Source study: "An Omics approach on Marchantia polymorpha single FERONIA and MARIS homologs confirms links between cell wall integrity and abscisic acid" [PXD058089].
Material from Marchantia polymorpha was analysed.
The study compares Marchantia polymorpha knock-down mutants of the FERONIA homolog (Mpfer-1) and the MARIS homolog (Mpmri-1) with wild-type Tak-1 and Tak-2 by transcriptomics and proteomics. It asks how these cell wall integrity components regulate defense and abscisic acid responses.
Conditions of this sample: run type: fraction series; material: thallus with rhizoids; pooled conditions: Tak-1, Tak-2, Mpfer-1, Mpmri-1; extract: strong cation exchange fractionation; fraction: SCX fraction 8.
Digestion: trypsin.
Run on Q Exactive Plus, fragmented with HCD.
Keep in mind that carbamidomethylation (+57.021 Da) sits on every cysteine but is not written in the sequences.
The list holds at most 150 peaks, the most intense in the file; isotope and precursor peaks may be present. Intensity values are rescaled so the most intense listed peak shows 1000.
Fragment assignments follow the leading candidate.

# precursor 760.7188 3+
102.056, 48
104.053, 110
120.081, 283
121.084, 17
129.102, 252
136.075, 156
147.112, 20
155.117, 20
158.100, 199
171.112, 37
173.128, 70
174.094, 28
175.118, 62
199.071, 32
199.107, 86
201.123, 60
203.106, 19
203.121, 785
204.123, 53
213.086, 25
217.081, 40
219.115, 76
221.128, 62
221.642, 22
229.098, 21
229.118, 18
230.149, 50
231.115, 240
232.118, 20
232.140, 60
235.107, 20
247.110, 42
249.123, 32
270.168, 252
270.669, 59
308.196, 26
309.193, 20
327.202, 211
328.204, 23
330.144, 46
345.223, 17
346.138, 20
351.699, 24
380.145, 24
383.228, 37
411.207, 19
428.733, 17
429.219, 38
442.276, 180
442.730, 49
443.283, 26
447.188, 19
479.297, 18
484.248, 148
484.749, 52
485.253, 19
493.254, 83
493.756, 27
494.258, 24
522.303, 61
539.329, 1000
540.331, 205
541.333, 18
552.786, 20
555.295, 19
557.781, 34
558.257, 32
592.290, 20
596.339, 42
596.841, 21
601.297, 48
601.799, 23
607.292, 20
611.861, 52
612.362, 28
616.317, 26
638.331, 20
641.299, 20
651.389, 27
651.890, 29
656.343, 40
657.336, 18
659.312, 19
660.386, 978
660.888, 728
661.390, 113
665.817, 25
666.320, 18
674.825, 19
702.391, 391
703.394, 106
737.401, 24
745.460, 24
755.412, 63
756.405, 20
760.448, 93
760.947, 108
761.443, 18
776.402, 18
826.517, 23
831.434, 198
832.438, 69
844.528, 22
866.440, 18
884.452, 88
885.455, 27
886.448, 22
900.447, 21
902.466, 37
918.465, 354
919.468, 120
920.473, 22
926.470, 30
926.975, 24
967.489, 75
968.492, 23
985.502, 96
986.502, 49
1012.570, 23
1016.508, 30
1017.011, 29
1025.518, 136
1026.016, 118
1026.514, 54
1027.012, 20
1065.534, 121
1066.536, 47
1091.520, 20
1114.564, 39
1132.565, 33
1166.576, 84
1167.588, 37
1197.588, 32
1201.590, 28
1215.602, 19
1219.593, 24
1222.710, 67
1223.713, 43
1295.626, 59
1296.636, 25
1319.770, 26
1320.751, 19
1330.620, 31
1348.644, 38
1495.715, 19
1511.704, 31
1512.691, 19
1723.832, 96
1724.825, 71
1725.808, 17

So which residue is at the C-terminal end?
R, that is, arginine.

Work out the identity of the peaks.
- y1 +R, 175.118
- y2 +G, 232.140
- y3 +L, 345.223
- y4 +P, 442.276
- y4(2+), 221.642
- y5 +P, 539.329
- y5(2+), 270.168
- y6 +Y, 702.391
- y6(2+), 351.699
- y7 +E, 831.434
- y8 +S, 918.465
- y9 +F, 1065.534
- y10 +T, 1166.576
- y11 +E, 1295.626
- y15, 1723.832
- y16(2+) +K, 926.470
- y18(2+) +PT, 1025.518
- b2 +MV, 231.115
- b4 +PT, 429.219
- b10, 1114.564
- b10(2+), 557.781
- b11 +T, 1215.602
- y5-NH3, 522.303
- y8-H2O, 900.447
- b4-H2O, 411.207
- b11-H2O, 1197.588
- a2, 203.121
- LG internal, 171.112
- TV-CO internal, 173.128
- SE-H2O internal, 199.071
- PT internal, 199.107
- TV internal, 201.123
- SE internal, 217.081
- TF-CO internal, 221.128
- PM internal, 229.098
- VE internal, 229.118
- TK internal, 230.149
- FS internal, 235.107
- TF internal, 249.123
- PPL internal, 308.196
- PTK-H2O internal, 309.193
- PTK internal, 327.202
- SEY internal, 380.145
- PTKPM internal, 555.295
- PMTVE internal, 558.257
- PTKPMT internal, 656.343
- imm E, 102.056
- imm M, 104.053
- imm F, 120.081
- imm Y, 136.075
- imm F 13C, 121.084
- a2 13C, 204.123
- b2 13C, 232.118
- y5(2+) 13C, 270.669
- PTK internal 13C, 328.204
- y4 13C, 443.283
- y5 13C, 540.331
- y5 13C2, 541.333
- y6 13C, 703.394
- y7 13C, 832.438
- y8 13C, 919.468
- y8 13C2, 920.473
- y16(2+) 13C, 926.975
- y18(2+) 13C, 1026.016
- y18(2+) 13C2, 1026.514
- y18(2+) 13C3, 1027.012
- y9 13C, 1066.536
- y10 13C, 1167.588
- y11 13C, 1296.636
- y15 13C, 1724.825

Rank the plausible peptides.
MVPTKPMTVETFSEYPPLGR
Assignment confidence: good, 95%

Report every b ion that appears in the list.
b2, b4, b10 and b11.